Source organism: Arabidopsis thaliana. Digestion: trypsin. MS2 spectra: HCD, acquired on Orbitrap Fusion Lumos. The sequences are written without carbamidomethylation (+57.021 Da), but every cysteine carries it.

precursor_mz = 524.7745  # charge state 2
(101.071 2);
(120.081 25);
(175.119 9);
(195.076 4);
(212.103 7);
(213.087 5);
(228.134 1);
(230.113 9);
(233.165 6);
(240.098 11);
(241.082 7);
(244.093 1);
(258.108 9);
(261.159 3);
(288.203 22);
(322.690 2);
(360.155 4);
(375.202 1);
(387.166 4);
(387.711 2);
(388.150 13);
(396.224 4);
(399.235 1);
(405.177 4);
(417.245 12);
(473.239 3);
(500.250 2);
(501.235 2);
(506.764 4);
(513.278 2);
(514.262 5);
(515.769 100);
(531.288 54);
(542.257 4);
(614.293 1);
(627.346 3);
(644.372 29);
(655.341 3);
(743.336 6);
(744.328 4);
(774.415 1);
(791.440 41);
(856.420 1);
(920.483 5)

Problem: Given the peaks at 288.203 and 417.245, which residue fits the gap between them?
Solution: The distance between the peaks is 129.042, which fits the residue mass of glutamate (E), 129.043.

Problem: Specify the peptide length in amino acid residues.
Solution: Residues: 8.

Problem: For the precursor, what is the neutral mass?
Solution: A neutral mass of 1047.534 Da follows from (m/z − 1.00728) × 2.

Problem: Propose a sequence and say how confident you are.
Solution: QEFLNEIR
Confidence: 0.99

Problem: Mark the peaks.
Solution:
y1 175.119
y2 288.203
y3 417.245
y4 531.288
y5 644.372
y5(2+) 322.690
y6 791.440
y6(2+) 396.224
y7 920.483
b2 258.108
b3 405.177
y3-H2O 399.235
y4-H2O 513.278
y4-NH3 514.262
y5-NH3 627.346
y6-NH3 774.415
y6-NH3(2+) 387.711
b2-H2O 240.098
b2-NH3 241.082
b3-H2O 387.166
b3-NH3 388.150
b4-H2O 500.250
b4-NH3 501.235
b5-H2O 614.293
b6-H2O 743.336
b7-H2O 856.420
a1 101.071
a2 230.113
precursor-H2O(2+) 515.769
internal LN 228.134
internal FL-CO 233.165
internal NE 244.093
internal FL 261.159
internal FLN 375.202
imm(F) 120.081